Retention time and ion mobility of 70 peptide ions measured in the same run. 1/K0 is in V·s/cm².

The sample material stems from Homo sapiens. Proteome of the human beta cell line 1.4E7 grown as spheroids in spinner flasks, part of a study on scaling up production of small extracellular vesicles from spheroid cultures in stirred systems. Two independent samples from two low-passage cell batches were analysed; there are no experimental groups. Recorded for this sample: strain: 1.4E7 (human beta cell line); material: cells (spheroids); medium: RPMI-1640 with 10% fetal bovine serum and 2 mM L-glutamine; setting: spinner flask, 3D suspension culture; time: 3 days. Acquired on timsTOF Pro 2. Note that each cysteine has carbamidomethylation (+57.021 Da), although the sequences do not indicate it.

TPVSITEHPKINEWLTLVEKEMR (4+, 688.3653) RT 40.1 min; 1/K0 = 0.922
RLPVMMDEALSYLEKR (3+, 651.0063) RT 39.9 min; 1/K0 = 0.926
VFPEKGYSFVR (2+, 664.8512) RT 23.0 min; 1/K0 = 0.976
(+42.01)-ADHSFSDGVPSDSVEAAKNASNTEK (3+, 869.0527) RT 20.3 min; 1/K0 = 1.078
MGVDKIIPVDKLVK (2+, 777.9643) RT 30.0 min; 1/K0 = 1.089
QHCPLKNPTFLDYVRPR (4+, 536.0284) RT 26.6 min; 1/K0 = 0.830
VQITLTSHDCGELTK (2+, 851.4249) RT 20.4 min; 1/K0 = 1.104
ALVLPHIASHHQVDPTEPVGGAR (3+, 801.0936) RT 22.4 min; 1/K0 = 0.994
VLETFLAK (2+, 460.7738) RT 26.5 min; 1/K0 = 0.791
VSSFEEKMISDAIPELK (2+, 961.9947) RT 36.8 min; 1/K0 = 1.194
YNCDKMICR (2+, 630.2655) RT 9.7 min; 1/K0 = 0.902
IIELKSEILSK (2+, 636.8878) RT 25.2 min; 1/K0 = 0.954
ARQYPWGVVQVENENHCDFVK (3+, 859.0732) RT 28.7 min; 1/K0 = 1.044
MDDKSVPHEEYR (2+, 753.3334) RT 9.0 min; 1/K0 = 0.970
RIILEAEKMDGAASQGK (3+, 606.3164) RT 16.1 min; 1/K0 = 0.865
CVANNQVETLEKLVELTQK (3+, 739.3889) RT 41.5 min; 1/K0 = 0.975
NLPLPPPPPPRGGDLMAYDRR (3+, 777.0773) RT 29.7 min; 1/K0 = 0.939
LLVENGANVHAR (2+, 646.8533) RT 12.4 min; 1/K0 = 0.962
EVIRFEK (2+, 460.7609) RT 13.4 min; 1/K0 = 0.799
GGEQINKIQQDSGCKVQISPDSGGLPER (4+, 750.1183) RT 20.8 min; 1/K0 = 0.969
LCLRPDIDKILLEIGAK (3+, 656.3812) RT 41.7 min; 1/K0 = 0.912
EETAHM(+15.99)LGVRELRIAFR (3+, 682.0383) RT 13.1 min; 1/K0 = 0.872
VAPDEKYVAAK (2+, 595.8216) RT 9.3 min; 1/K0 = 0.892
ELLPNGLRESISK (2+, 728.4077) RT 25.2 min; 1/K0 = 1.019
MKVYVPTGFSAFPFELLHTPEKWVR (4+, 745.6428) RT 42.1 min; 1/K0 = 0.969
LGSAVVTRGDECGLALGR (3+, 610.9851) RT 22.2 min; 1/K0 = 0.887
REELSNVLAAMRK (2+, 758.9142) RT 27.1 min; 1/K0 = 1.029
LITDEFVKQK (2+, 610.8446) RT 21.5 min; 1/K0 = 0.944
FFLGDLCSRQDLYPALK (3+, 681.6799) RT 37.2 min; 1/K0 = 0.877
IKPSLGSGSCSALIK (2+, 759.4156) RT 19.1 min; 1/K0 = 1.017
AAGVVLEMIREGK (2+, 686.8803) RT 30.7 min; 1/K0 = 0.986
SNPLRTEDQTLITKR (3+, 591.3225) RT 15.6 min; 1/K0 = 0.819
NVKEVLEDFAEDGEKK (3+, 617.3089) RT 30.5 min; 1/K0 = 0.892
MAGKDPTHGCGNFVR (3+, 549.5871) RT 9.9 min; 1/K0 = 0.830
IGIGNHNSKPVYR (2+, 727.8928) RT 9.4 min; 1/K0 = 1.000
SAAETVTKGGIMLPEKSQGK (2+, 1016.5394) RT 17.1 min; 1/K0 = 1.165
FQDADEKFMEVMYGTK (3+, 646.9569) RT 33.4 min; 1/K0 = 0.867
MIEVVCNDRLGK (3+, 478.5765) RT 19.2 min; 1/K0 = 0.764
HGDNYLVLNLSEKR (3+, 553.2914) RT 24.4 min; 1/K0 = 0.861
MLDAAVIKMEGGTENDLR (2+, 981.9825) RT 29.6 min; 1/K0 = 1.220
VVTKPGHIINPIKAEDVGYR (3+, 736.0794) RT 19.5 min; 1/K0 = 0.910
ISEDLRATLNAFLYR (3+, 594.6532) RT 41.2 min; 1/K0 = 0.853
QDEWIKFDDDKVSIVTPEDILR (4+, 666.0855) RT 38.7 min; 1/K0 = 0.915
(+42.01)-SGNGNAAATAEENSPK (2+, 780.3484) RT 10.7 min; 1/K0 = 1.058
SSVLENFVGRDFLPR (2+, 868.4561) RT 38.3 min; 1/K0 = 1.124
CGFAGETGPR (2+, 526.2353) RT 11.2 min; 1/K0 = 0.816
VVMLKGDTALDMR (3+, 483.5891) RT 23.9 min; 1/K0 = 0.783
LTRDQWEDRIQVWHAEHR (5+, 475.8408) RT 23.2 min; 1/K0 = 0.789
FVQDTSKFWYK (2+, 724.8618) RT 24.7 min; 1/K0 = 1.009
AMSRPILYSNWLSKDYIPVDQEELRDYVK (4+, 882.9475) RT 37.2 min; 1/K0 = 1.073
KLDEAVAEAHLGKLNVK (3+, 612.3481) RT 21.0 min; 1/K0 = 0.887
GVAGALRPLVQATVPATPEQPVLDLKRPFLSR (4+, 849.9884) RT 36.3 min; 1/K0 = 1.081
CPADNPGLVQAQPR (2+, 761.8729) RT 15.1 min; 1/K0 = 1.016
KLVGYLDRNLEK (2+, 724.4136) RT 17.7 min; 1/K0 = 1.003
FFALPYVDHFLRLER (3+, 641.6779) RT 41.9 min; 1/K0 = 0.898
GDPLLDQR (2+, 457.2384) RT 15.8 min; 1/K0 = 0.782
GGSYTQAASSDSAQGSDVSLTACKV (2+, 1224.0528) RT 21.6 min; 1/K0 = 1.238
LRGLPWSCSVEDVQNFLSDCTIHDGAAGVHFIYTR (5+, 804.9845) RT 42.0 min; 1/K0 = 0.983
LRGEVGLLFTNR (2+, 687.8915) RT 29.4 min; 1/K0 = 0.978
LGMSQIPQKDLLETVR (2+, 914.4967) RT 31.2 min; 1/K0 = 1.166
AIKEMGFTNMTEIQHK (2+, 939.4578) RT 22.6 min; 1/K0 = 1.167
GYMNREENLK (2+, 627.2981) RT 9.3 min; 1/K0 = 0.927
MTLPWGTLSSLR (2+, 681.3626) RT 40.4 min; 1/K0 = 0.952
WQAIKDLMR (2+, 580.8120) RT 26.8 min; 1/K0 = 0.908
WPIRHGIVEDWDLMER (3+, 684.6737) RT 33.5 min; 1/K0 = 0.848
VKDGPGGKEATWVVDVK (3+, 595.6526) RT 19.8 min; 1/K0 = 0.826
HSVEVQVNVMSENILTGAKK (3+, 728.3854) RT 29.7 min; 1/K0 = 0.945
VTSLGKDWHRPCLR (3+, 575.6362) RT 15.6 min; 1/K0 = 0.834
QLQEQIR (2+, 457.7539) RT 9.6 min; 1/K0 = 0.803
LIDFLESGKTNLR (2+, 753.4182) RT 31.2 min; 1/K0 = 1.058